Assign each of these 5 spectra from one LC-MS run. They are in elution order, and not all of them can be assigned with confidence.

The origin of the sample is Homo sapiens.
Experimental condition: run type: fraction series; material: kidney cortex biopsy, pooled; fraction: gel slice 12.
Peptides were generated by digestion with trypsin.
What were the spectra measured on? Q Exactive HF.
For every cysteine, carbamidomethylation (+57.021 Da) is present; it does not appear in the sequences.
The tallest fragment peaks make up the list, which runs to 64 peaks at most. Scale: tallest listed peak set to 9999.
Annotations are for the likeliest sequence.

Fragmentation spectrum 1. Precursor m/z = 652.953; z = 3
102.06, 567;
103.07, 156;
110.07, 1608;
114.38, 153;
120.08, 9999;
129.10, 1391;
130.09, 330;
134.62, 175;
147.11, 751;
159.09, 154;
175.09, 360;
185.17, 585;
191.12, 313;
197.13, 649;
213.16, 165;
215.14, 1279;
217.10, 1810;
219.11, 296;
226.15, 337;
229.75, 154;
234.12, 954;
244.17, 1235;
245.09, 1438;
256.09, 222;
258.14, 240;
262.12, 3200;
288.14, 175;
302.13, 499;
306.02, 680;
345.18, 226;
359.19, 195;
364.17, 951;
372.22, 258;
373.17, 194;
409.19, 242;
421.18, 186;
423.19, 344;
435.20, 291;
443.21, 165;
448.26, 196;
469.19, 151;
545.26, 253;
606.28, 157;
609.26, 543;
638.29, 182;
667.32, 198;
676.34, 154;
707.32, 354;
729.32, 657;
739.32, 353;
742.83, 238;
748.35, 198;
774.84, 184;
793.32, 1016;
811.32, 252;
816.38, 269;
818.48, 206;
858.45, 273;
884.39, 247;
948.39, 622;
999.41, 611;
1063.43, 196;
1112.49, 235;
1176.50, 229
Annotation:
147.11 y1
423.19 y3
609.26 y5
811.32 y6
948.39 y7
1063.43 y8
1176.50 y9
638.29 y10++
739.32 y12++
774.84 y13++
262.12 b2
409.19 b3
129.10 y1-H2O
130.09 y1-NH3
258.14 y2-H2O
359.19 y3-CH4SO
545.26 y5-CH4SO
793.32 y6-H2O
884.39 y7-CH4SO
707.32 y12-CH4SO++
245.09 b2-NH3
234.12 a2
185.17 int. VL-CO
191.12 int. FA-CO
213.16 int. VL
219.11 int. FA
302.13 int. SDV
373.17 int. ASDV
102.06 immonium E
110.07 immonium H
120.08 immonium F
159.09 immonium W
Rank 1: FNFASDVLDHW(ox)ADM(ox)EK, 75%

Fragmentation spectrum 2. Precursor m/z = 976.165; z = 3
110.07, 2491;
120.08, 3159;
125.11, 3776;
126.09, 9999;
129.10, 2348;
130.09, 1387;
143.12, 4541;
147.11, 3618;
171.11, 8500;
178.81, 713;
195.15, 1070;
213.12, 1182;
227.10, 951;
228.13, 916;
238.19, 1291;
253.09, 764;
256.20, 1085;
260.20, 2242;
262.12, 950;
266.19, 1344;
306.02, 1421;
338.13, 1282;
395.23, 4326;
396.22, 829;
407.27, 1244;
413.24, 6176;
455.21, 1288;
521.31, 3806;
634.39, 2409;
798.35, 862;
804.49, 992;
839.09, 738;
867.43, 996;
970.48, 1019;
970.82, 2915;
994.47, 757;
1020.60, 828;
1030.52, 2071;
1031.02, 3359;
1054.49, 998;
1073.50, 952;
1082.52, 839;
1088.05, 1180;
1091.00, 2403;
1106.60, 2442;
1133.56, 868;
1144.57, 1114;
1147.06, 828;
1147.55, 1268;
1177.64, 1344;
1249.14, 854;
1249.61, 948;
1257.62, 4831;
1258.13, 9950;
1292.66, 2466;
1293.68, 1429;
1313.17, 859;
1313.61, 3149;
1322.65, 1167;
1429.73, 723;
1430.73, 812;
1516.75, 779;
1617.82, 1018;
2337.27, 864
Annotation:
147.11 y1
260.20 y2
407.27 y3
521.31 y4
634.39 y5
804.49 y7
1106.60 y10
1177.64 y11
1429.73 y13
1516.75 y14
1617.82 y15
1030.52 y20++
1088.05 y21++
1144.57 y22++
1257.62 y24++
171.11 b1
413.24 b3
867.43 b7
1082.52 b10
1147.06 b22++
129.10 y1-H2O
130.09 y1-NH3
1249.14 y24-NH3++
1313.17 y25-H2O++
1313.61 y25-NH3++
266.19 b2-H2O
395.23 b3-H2O
994.47 b9-NH3
1292.66 b12-NH3
143.12 a1
256.20 a2
970.48 p-NH3+++
227.10 int. EP
228.13 int. QV
253.09 int. HD
262.12 int. NF
455.21 int. PELD
110.07 immonium H
120.08 immonium F
970.82 p-NH3+++ isotope
1031.02 y20++ isotope
1258.13 y24++ isotope
1430.73 y13 isotope
Rank 1: (ac)-KIEPELDGSAQVTSHDASTNGLINFIK, 90%
Source protein: Glucose-6-phosphate isomerase (GPI, P06744)

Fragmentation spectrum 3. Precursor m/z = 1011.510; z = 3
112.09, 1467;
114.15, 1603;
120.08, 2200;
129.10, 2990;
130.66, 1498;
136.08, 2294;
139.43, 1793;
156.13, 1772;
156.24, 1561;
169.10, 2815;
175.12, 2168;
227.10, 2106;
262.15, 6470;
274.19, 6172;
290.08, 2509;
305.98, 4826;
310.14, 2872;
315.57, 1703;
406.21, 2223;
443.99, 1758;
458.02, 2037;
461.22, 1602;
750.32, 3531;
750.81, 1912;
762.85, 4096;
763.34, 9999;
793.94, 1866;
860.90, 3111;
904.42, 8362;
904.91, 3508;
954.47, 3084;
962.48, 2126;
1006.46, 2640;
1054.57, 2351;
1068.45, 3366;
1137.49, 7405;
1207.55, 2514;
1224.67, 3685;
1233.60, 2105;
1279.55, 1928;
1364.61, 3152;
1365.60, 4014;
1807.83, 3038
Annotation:
175.12 y1
274.19 y2
763.34 y6
1006.46 y8
1137.49 y9
1364.61 y11
1807.83 y15
904.42 y15++
954.47 y25+++
1224.67 b12
120.08 immonium F
Rank 1: AVGPEITKTDLVPAFQNLMKDCEAEVR via the M+1 peak, 75% / AVGPEITKTDLVPAFQN(deam)LMKDCEAEVR, 10%
A deamidated peptide is hard to tell from a heavier isotope of the unmodified one.
Source protein: Serine/threonine-protein phosphatase 2A 65 kDa regulatory subunit A alpha isoform (PPP2R1A, P30153)

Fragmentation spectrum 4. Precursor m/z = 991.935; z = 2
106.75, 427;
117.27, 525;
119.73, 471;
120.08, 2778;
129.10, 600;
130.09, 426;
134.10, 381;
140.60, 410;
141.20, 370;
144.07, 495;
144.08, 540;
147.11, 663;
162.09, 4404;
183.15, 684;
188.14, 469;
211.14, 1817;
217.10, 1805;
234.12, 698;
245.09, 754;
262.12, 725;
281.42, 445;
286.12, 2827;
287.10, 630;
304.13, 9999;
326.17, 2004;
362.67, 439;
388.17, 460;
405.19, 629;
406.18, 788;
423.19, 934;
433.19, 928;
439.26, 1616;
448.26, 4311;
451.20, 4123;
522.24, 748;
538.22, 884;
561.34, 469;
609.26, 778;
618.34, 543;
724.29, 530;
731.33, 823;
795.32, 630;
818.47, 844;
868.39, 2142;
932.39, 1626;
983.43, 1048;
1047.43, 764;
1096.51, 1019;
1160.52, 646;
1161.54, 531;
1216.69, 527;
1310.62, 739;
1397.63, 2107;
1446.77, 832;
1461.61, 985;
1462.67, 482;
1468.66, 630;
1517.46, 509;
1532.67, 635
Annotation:
147.11 y1
423.19 y3
538.22 y4
932.39 y7
1047.43 y8
1160.52 y9
1461.61 y12
731.33 y12++
1532.67 y13
304.13 b2
451.20 b3
522.24 b4
609.26 b5
724.29 b6
129.10 y1-H2O
130.09 y1-NH3
405.19 y3-H2O
1096.51 y9-CH4SO
1397.63 y12-CH4SO
286.12 b2-H2O
287.10 b2-NH3
433.19 b3-H2O
162.09 a1
983.43 p-NH3++
234.12 int. NF-CO
262.12 int. NF
120.08 immonium F
Rank 1: (ac)-FNFASDVLDHWADM(ox)EK, 85%

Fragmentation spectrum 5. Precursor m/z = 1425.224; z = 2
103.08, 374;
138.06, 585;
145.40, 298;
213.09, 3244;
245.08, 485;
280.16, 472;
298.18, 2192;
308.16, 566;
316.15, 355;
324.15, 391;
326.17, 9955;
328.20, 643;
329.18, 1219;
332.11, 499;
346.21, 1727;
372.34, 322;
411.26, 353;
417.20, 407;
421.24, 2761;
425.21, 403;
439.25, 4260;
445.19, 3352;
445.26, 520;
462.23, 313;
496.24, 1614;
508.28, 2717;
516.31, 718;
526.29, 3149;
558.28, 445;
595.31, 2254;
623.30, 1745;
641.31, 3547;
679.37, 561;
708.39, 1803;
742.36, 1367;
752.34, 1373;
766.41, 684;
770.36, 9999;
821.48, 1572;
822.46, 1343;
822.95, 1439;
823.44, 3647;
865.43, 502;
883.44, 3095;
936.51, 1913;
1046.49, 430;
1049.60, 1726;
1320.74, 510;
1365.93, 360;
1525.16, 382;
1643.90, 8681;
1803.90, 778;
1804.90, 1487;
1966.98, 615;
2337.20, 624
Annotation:
346.21 y3
516.31 y5
679.37 y6
766.41 y7
823.44 y8
936.51 y9
1049.60 y10
1320.74 y13
1643.90 y16
822.46 y16++
1803.90 y17
1966.98 y18
213.09 b2
326.17 b3
439.25 b4
526.29 b5
641.31 b6
770.36 b7
883.44 b8
1046.49 b9
328.20 y3-H2O
329.18 y3-NH3
308.16 b3-H2O
421.24 b4-H2O
508.28 b5-H2O
623.30 b6-H2O
752.34 b7-H2O
865.43 b8-H2O
298.18 a3
411.26 a4
742.36 a7
245.08 int. DE
316.15 int. LSD
324.15 int. PPE
332.11 int. SDE
445.19 int. LSDE
496.24 int. PPETA
595.31 int. PPETAV
1804.90 y17 isotope
Rank 1: (+26)-EGILSDEIYCPPETAVLLGSYAVQAK, 90%
Source protein: Ezrin (EZR, P15311)